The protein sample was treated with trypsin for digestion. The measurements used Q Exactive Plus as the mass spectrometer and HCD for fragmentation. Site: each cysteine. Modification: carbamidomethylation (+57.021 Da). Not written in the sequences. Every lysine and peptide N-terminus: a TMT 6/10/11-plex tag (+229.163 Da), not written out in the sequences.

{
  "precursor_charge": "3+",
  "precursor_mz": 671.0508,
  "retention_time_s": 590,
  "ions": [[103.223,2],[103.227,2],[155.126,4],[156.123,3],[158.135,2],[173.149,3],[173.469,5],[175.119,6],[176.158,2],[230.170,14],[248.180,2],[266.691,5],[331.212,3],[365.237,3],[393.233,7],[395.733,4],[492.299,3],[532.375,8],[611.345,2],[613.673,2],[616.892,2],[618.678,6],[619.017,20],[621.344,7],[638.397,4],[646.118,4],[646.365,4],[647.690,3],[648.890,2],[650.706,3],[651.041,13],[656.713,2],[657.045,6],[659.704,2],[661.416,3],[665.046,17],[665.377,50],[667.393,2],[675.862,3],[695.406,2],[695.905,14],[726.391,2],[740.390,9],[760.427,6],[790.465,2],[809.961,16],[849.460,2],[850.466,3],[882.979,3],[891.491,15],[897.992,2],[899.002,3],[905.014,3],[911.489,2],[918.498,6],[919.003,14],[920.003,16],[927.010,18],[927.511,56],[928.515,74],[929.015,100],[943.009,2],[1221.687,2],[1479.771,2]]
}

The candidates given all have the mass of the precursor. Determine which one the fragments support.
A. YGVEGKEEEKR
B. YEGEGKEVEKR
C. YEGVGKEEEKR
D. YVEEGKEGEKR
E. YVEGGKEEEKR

E, namely YVEGGKEEEKR. Matched b and y ions by option: 16 for A, 11 for B, 16 for C, 15 for D and 19 for E.

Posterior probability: 0.99
Fragment ions:
y1+ +R: 175.119
y2+ +K: 532.375
y2++: 266.691
y3+ +E: 661.416
y3++: 331.212
y4+ +E: 790.465
y4++: 395.733
y7++ +GKE: 667.393
y8++ +G: 695.905
y9++ +E: 760.427
y10++ +V: 809.961
b1+ +Y: 393.233
b2+ +V: 492.299
b3+ +E: 621.344
b7+: 1221.687
b7++: 611.345
b8++ +E: 675.862
b9+ +E: 1479.771
b9++: 740.390
a1+: 365.237
precursor-H2O+++: 665.046
precursor-NH3+++: 665.377
cleaved tag: 230.170